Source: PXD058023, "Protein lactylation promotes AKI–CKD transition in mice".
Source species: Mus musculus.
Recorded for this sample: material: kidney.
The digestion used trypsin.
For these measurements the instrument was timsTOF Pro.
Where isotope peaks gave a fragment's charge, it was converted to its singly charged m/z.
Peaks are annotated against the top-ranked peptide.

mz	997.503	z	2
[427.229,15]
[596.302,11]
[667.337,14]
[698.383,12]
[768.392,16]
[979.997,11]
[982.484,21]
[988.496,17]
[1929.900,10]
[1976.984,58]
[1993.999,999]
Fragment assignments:
ion	m/z
y5+	596.302
y6+ +A	667.337
y7+ +T	768.392
y9+ +DV	982.484
b4+	427.229
b6+ +K[hydroxyisobutyryl]G	698.383
precursor-H2O++	988.496
precursor+	1993.999
Leading candidate: QNIAK[hydroxyisobutyryl]GWQDVTATNAYK - tentative, 40% / something else - tentative, 60%